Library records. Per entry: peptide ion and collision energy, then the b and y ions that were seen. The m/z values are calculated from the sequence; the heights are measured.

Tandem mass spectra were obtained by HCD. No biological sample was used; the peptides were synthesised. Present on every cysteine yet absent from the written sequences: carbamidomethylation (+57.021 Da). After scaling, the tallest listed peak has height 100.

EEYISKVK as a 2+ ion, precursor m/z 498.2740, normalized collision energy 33
147.113[20] = y_1 | 246.181[25] = y_2 |
259.092[31] = b_2 | 287.700[2] = y_5++ |
369.231[12] = y_6++ | 374.276[14] = y_3 |
422.156[6] = b_3 | 433.753[2] = y_7++ |
461.308[100] = y_4 | 574.392[46] = y_5 |
737.456[38] = y_6 | 849.435[2] = b_7 |
866.498[3] = y_7

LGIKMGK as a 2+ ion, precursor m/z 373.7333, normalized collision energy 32
147.113[13] = y_1 | 171.113[17] = b_2 |
204.134[27] = y_2 | 232.138[2] = y_4++ |
288.681[5] = y_5++ | 317.191[19] = y_6++ |
335.175[80] = y_3 | 463.270[57] = y_4 |
543.332[3] = b_5 | 576.354[18] = y_5 |
600.354[2] = b_6 | 633.375[100] = y_6

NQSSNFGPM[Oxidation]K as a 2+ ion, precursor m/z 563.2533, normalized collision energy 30
147.113[14] = y_1 | 243.109[65] = b_2 |
294.148[4] = y_2 | 330.141[10] = b_3 |
391.201[29] = y_3 | 448.222[55] = y_4 |
506.232[5] = y_9++ | 595.291[22] = y_5 |
678.284[3] = b_6 | 709.334[13] = y_6 |
735.306[2] = b_7 | 796.366[37] = y_7 |
883.398[100] = y_8

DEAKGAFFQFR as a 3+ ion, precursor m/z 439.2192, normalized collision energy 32
175.119[28] = y_1 | 225.627[1] = y_3++ |
245.077[22] = b_2 | 299.161[4] = y_4++ |
316.114[5] = b_3 | 322.187[55] = y_2 |
450.246[100] = y_3 | 500.772[8] = y_8++ |
501.230[4] = b_5 | 536.290[3] = y_9++ |
572.267[24] = b_6 | 597.314[63] = y_4 |
719.336[13] = b_7 | 744.383[12] = y_5 |
815.420[5] = y_6 | 872.441[33] = y_7